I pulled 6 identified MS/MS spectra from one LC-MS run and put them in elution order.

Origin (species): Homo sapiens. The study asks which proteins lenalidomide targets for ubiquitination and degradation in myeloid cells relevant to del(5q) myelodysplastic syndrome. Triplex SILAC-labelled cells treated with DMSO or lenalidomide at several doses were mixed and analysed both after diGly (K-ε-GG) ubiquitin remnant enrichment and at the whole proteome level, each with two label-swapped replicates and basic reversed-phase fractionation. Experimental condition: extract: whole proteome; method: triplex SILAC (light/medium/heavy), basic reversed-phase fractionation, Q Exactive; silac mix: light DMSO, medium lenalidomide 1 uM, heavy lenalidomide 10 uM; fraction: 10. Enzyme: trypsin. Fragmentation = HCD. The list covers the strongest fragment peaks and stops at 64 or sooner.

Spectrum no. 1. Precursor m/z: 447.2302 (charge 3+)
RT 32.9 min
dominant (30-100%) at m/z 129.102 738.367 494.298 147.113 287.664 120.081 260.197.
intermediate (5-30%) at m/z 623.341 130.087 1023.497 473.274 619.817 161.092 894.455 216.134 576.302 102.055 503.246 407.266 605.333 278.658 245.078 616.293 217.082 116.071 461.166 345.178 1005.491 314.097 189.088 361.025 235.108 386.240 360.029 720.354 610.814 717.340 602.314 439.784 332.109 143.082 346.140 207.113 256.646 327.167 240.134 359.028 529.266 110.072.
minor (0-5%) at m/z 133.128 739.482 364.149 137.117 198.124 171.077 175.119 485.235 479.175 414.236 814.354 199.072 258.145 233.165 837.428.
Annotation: y1+ +K (147.11) | y2+ +I (260.20) | y3+ +F (407.27) | y4+ +S (494.30) | y5+ +E (623.34) | y6+ +D (738.37) | y7+ +V (837.43) | y8+ +G (894.46) | y9+ +E (1023.50) | y10++ +K (576.30) | y11++ +S (619.82) | b2+ +TS (189.09) | b5+ +KEG (503.25) | b6+ +V (602.31) | b7+ +D (717.34) | y1-H2O+ (129.10) | y1-NH3+ (130.09) | y5-H2O+ (605.33) | y6-H2O+ (720.35) | y9-H2O+ (1005.49) | y11-H2O++ (610.81) | b2-H2O+ (171.08) | b5-H2O+ (485.24) | a2+ (161.09) | int. SK-H2O (198.12) | int. ES-H2O (199.07) | int. SF-CO (207.11) | int. SK (216.13) | int. ES (217.08) | int. SF (235.11) | int. KE-H2O (240.13) | int. DE (245.08) | int. KE (258.15) | int. DES-H2O (314.10) | int. SKE-H2O (327.17) | int. DES (332.11) | int. SKE (345.18) | int. ESF-H2O (346.14) | int. ESF (364.15) | int. KEGV (414.24) | int. DESF (479.18) | imm(E) (102.06) | imm(F) (120.08)
Putative peptide: TSKEGVDESFIK - very high, 99%
Modifications: none
Precursor mass error: +1.5 ppm
Protein: HEAT repeat-containing protein 1 (HEATR1, Q9H583)
Position in protein: 508-519

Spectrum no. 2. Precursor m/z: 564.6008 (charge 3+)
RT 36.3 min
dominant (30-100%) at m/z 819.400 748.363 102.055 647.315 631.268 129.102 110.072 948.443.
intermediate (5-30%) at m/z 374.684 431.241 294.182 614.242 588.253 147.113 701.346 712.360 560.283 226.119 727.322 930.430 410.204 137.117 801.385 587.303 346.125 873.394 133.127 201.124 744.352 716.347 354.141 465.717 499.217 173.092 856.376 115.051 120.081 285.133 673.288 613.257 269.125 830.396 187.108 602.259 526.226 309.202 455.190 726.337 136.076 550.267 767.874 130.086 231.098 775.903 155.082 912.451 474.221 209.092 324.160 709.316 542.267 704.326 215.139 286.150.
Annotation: y1+ +K (147.11) | y2+ +F (294.18) | y3+ +H (431.24) | y4+ +E (560.28) | y5+ +S (647.32) | y5++ (324.16) | y6+ +T (748.36) | y6++ (374.68) | y7+ +A (819.40) | y7++ (410.20) | y8+ +E (948.44) | y13++ (767.87) | b2+ +[Carbamyl]-NK (286.15) | b5+ +TED (631.27) | b6+ +L (744.35) | b7+ +E (873.39) | y1-H2O+ (129.10) | y1-NH3+ (130.09) | y4-H2O+ (542.27) | y7-H2O+ (801.39) | y8-H2O+ (930.43) | y8-H2O++ (465.72) | b2-NH3+ (269.13) | b4-NH3+ (499.22) | b5-H2O+ (613.26) | b5-NH3+ (614.24) | b6-H2O+ (726.34) | b6-NH3+ (727.32) | b7-NH3+ (856.38) | int. AT-H2O (155.08) | int. AT (173.09) | int. TE (231.10) | int. HF (285.13) | int. TED (346.13) | int. SEH (354.14) | int. TSEH (455.19) | int. KTED (474.22) | imm(E) (102.06) | imm(H) (110.07) | imm(F) (120.08)
Putative peptide: [Carbamyl]-NKTEDLEATSEHFK - very high, 99%
Modifications: carbamylation on the N-terminus
Precursor mass error: +0.4 ppm
Protein: Vesicle-associated membrane protein 8 (VAMP8, Q9BV40)
Position in protein: 46-59

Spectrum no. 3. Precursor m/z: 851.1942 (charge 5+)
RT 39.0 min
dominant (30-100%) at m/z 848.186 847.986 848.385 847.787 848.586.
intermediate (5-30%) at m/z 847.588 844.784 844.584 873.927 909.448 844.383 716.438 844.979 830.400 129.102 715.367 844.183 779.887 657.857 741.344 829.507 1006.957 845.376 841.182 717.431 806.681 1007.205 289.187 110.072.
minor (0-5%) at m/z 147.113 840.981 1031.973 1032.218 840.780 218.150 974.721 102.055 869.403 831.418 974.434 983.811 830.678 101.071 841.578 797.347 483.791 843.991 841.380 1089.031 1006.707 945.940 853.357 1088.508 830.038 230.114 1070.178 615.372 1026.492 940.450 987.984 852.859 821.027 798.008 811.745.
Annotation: y1+ +K (147.11) | y2+ +A (218.15) | y3+ +A (289.19) | y8+ (716.44) | y9+ +I (829.51) | y10++ +H (483.79) | y14++ (657.86) | y15++ +D (715.37) | y16++ +E (779.89) | y18++ +ST (873.93) | y19++ +A (909.45) | y23++ (1088.51) | y28+++ (940.45) | y30+++ +EE (1026.49) | b2+ +QT (230.11) | y1-H2O+ (129.10) | b7-NH3+ (741.34) | b8-NH3+ (869.40) | a1+ (101.07) | precursor-H2O^5 (847.59) | precursor-NH3^5 (847.79) | imm(E) (102.06) | imm(H) (110.07) | precursor-NH3^5 isotope (847.99) | precursor-NH3^5 2nd isotope (848.19) | precursor-NH3^5 3rd isotope (848.39)
Putative peptide: QTEDKGVQC[Carbamidomethyl]EEEEEEKKDSGVASTEDSSSSHITAAAIAAK - high, 90%
Modifications: carbamidomethylation on C9
Precursor mass error: +2.4 ppm
Protein: Gephyrin (GPHN, Q9NQX3)
Position in protein: 204-243

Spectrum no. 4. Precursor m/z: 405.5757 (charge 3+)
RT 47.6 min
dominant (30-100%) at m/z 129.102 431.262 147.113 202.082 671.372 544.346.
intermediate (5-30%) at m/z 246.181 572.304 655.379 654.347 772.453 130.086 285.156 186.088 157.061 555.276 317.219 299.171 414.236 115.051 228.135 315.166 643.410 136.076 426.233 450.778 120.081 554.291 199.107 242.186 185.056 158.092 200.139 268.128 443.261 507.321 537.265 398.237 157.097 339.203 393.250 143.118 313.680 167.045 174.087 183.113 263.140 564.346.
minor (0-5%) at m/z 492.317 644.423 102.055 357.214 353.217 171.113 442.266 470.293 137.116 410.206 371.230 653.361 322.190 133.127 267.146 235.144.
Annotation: y1+ +K (147.11) | y2+ +V (246.18) | y3+ +A (317.22) | y4+ +N (431.26) | y5+ +L (544.35) | y6+ +V (643.41) | y7+ +E (772.45) | y8++ +K (450.78) | y9++ +L (507.32) | y10++ +N (564.35) | b2+ +SN (202.08) | b3+ +L (315.17) | b4+ +K (443.26) | b5+ +E (572.30) | b6+ +V (671.37) | y1-H2O+ (129.10) | y1-NH3+ (130.09) | y4-NH3+ (414.24) | y8-NH3++ (442.27) | b2-NH3+ (185.06) | b4-NH3+ (426.23) | b5-H2O+ (554.29) | b5-NH3+ (555.28) | b6-H2O+ (653.36) | b6-NH3+ (654.35) | a2+ (174.09) | int. AV-CO (143.12) | int. NA-CO (158.09) | int. AV (171.11) | int. NA (186.09) | int. NL-CO (200.14) | int. NL (228.14) | int. LK (242.19) | int. NAV (285.16) | int. LNA (299.17) | int. KEV-H2O (339.20) | int. LKE-H2O (353.22) | int. KEV (357.21) | int. LKE (371.23) | int. VLNA (398.24) | imm(E) (102.06)
Putative peptide: SNLKEVLNAVK - very high, 99%
Modifications: none
Precursor mass error: +1.8 ppm
Protein: RNA polymerase-associated protein CTR9 homolog (CTR9, Q6PD62)
Position in protein: 774-784

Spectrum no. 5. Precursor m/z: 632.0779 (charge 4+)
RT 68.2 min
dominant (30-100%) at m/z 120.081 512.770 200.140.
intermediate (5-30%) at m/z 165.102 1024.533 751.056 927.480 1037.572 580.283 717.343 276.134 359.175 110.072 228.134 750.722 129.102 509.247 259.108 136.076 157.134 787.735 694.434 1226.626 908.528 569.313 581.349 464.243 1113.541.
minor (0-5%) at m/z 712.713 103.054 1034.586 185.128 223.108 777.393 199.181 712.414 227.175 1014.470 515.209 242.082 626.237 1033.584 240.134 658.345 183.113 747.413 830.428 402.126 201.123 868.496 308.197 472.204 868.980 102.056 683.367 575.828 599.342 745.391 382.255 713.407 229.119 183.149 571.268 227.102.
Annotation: y4+ (509.25) | y5+ +A (580.28) | y6+ +H (717.34) | y6++ (359.18) | y7+ +I (830.43) | y8+ +P (927.48) | y8++ (464.24) | y9+ +P (1024.53) | y9++ (512.77) | y10++ +L (569.31) | y12++ +EV (683.37) | y13++ +K (747.41) | y20+++ (750.72) | b2+ +FQ (276.13) | b2-NH3+ (259.11) | int. IL-CO (199.18) | int. NI-CO (200.14) | int. EV-CO (201.12) | int. IL (227.18) | int. NI (228.13) | int. EV (229.12) | int. LPP (308.20) | int. DGDN (402.13) | imm(E) (102.06) | imm(H) (110.07) | imm(F) (120.08) | imm(Y) (136.08) | y20+++ isotope (751.06)
Putative peptide: FQDGDNILEKEVLPPIHAYGNR - high, 90%
Modifications: none
Precursor mass error: +4.5 ppm
Protein: Protein fem-1 homolog B (FEM1B, Q9UK73)
Position in protein: 284-305

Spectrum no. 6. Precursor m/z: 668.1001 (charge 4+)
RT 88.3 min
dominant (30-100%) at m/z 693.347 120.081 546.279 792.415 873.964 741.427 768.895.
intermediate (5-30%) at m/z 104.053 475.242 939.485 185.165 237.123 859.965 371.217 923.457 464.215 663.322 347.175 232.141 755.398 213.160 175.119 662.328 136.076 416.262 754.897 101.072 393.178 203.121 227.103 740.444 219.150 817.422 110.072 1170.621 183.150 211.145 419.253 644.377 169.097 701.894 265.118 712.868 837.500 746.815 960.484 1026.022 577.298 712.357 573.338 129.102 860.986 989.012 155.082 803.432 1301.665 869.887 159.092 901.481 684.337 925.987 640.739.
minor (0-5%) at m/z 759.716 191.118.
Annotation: y1+ +R (175.12) | y3+ +NW (475.24) | y4+ +A (546.28) | y5+ +F (693.35) | y5++ (347.18) | y6+ +V (792.42) | y7+ +M (923.46) | b2+ +TY (265.12) | b3+ +Q (393.18) | b4+ +A (464.22) | b5+ +I (577.30) | b12++ (712.36) | b13++ +L (768.90) | b14++ +P (817.42) | b15++ +L (873.96) | b16++ +M (939.49) | b17++ +V (989.01) | a2+ (237.12) | int. LP-CO (183.15) | int. LP (211.15) | imm(Q) (101.07) | imm(M) (104.05) | imm(F) (120.08) | imm(Y) (136.08) | imm(W) (159.09)
Putative peptide: TYQAIKDFNREGLPLMVFANWR - very high, 99%
Modifications: none
Precursor mass error: +4.8 ppm
Protein: Acetyl-CoA carboxylase 1 (ACACA, Q13085)
Position in protein: 2026-2047